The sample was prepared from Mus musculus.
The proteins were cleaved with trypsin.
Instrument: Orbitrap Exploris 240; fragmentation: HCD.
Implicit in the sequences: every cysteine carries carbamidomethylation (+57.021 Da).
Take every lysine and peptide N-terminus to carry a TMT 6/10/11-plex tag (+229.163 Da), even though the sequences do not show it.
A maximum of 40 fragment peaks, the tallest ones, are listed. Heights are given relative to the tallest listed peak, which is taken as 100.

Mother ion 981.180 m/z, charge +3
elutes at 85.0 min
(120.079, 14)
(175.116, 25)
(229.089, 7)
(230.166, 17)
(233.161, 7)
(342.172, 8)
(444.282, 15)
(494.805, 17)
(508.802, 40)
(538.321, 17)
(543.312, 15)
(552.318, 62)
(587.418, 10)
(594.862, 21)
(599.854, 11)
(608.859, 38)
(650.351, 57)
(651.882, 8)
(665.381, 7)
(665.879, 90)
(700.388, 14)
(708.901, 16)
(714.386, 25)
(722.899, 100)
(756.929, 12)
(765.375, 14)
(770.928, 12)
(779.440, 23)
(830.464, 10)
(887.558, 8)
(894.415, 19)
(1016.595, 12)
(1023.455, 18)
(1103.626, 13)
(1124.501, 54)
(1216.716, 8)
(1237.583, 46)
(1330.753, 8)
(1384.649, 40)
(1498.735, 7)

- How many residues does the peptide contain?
  Peptide length = 21 residues.

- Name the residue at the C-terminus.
  It is arginine (R).

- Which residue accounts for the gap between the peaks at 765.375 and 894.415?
  The gap amounts to 129.040; the matching residue is glutamate (E) at residue mass 129.043.

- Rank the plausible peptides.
  KSVNESLNNLFITEEDYQALR
How sure: near certain, 99%

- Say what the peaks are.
  imm. F 120.079
y1 175.116
NN internal 229.089
whole tag 230.166
LNN internal 342.172
b4^2 444.282
b5^2 508.802
b6-H2O^2 543.312
b6^2 552.318
b1 587.418
b7-H2O^2 599.854
b7^2 608.859
y5 650.351
b8^2 665.879
b9-NH3^2 714.386
b9^2 722.899
y6 765.375
b10-NH3^2 770.928
b10^2 779.440
b4 887.558
y7 894.415
b5 1016.595
y8 1023.455
b6 1103.626
y9 1124.501
b7 1216.716
y10 1237.583
b8 1330.753
y11 1384.649